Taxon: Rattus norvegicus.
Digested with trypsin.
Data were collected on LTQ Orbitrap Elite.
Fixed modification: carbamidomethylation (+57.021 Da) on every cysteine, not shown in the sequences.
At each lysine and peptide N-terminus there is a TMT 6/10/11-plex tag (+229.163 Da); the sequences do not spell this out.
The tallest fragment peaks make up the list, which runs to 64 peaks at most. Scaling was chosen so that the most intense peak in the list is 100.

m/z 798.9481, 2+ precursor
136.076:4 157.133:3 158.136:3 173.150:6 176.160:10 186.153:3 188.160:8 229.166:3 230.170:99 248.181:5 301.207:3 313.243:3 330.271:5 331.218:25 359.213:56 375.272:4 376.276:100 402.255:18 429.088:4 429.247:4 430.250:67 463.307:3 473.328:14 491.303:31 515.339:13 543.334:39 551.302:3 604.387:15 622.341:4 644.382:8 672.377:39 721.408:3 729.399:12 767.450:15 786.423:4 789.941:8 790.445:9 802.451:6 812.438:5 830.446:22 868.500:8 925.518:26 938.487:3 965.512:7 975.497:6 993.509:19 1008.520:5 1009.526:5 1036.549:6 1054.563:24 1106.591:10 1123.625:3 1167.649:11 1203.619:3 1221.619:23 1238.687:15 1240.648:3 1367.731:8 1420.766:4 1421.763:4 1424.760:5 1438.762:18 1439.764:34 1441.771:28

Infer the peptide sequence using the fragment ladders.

A precursor at m/z 798.9481 with charge 2+ means a neutral mass of 1595.882 Da.

Beginning at water plus a proton (19.018), read the y ions from the C-terminus:
y1 376.276: +357.258 = K(+229.16)
y2 491.303: +115.027 = D
y3 604.387: +113.084 = L/I
y4 767.450: +163.063 = Y
y5 868.500: +101.050 = T
y6 925.518: +57.018 = G
y7 1054.563: +129.045 = E
y8 1167.649: +113.086 = L/I
y9 1238.687: +71.038 = A
From the final y ion to the full peptide (MH+): 358.20 = E with the terminal +229.16

b ions read from the N-terminal end; the starting point is a proton (1.007):
b1 359.213: +358.206 = E with the terminal +229.16
b2 430.250: +71.037 = A
b3 543.334: +113.084 = L/I
b4 672.377: +129.043 = E
b5 729.399: +57.022 = G
b6 830.446: +101.047 = T
b7 993.509: +163.063 = Y
b8 1106.591: +113.082 = L/I
b9 1221.619: +115.028 = D
The gap from the last b ion to the whole peptide (MH+, less water) is 357.26, which corresponds to K(+229.16)

The matching sequence is EAIEGTYIDK, which has a calculated mass of 1595.881 Da. The steps do not tell L from I, so the letters chosen there are not shown by the ladders.

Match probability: 0.99
Ions assigned:
136.076 → imm(Y)
230.170 → cleaved tag
331.218 → a1+
359.213 → b1+
376.276 → y1+
402.255 → a2+
430.250 → b2+
491.303 → y2+
515.339 → a3+
543.334 → b3+
604.387 → y3+
644.382 → a4+
672.377 → b4+
729.399 → b5+
767.450 → y4+
789.941 → precursor-H2O++
790.445 → precursor-H2O++ isotope
802.451 → a6+
812.438 → b6-H2O+
830.446 → b6+
868.500 → y5+
925.518 → y6+
965.512 → a7+
975.497 → b7-H2O+
993.509 → b7+
1036.549 → y7-H2O+
1054.563 → y7+
1106.591 → b8+
1167.649 → y8+
1203.619 → b9-H2O+
1221.619 → b9+
1238.687 → y9+